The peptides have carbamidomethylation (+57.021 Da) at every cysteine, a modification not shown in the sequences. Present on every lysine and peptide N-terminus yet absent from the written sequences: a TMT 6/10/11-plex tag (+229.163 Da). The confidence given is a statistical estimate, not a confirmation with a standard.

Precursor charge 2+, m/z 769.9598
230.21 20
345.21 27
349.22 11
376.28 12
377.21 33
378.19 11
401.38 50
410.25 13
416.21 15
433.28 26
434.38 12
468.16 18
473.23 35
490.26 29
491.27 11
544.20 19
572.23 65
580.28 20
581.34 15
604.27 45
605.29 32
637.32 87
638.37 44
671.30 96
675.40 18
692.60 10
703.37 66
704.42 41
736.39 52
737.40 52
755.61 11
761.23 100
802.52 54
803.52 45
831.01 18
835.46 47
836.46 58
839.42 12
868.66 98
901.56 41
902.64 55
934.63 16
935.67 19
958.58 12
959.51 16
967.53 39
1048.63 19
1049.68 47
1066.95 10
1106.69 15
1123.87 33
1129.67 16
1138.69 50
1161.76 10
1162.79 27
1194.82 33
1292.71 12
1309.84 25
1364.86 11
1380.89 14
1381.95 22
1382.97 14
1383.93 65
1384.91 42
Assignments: precursor-H2O++ 761.23; y8 868.66; b5 671.30; b4 572.23; y3 401.38; b10 1138.69; y9 967.53; b3 473.23; y11 1123.87; y12 1194.82; b1 345.21; a4 544.20; y10-H2O 1048.63; b8-H2O 934.63; y11-NH3 1106.69; b2 416.21; b7 839.42; b12 1364.86
First choice: DAGVVPALADLIR
Match confidence: near certain, 99%
Next best: none found
Modifications: only the fixed ones
Elemental formula: C66[13C]4H120N17[15N]O20
Calculated monoisotopic mass: 1537.9031 Da
Mass error: +1.3 ppm
Intensity explained: 35%
Bond coverage: 8 of 12
Species: Paratrimastix pyriformis
Neutral mass: 1537.905 Da

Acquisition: The origin of the sample is Paratrimastix pyriformis. Recorded for this sample: material: cells; tmt channels: differential centrifugation subcellular fractions (LOPIT). Proteolysis was carried out with trypsin. Data were collected with CID fragmentation on Orbitrap Fusion. Fragments were measured at unit resolution, so match them within 0.5 m/z.